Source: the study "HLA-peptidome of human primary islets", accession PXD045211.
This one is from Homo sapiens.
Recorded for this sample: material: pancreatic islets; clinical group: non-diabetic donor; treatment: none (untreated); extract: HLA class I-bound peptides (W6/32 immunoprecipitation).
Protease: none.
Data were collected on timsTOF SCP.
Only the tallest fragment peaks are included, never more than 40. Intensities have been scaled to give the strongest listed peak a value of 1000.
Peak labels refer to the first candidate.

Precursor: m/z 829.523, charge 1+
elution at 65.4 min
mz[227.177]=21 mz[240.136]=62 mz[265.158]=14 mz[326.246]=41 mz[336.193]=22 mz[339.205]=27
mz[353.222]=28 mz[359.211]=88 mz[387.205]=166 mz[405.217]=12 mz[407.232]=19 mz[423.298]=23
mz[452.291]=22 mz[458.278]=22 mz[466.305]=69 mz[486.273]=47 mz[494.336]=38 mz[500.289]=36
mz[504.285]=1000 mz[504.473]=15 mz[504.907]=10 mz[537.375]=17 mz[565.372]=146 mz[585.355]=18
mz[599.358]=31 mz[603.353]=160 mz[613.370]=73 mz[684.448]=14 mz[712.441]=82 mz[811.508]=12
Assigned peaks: 227.177: b2 | 240.136: internal PAA | 265.158: y2 | 326.246: b3 | 336.193: y3 | 339.205: internal VPAA | 387.205: internal PAAF | 407.232: y4 | 423.298: b4 | 494.336: b5 | 504.285: y5 | 537.375: a6 | 565.372: b6 | 603.353: y6 | 684.448: a7 | 712.441: b7 | 811.508: prec-18
Sequence: IIVPAAFV (confidence 99%)
PTMs: none
Elemental formula: C42H68N8O9
Explained intensity: 80%
Bonds covered: 6 of 7
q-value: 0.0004
Species: Homo sapiens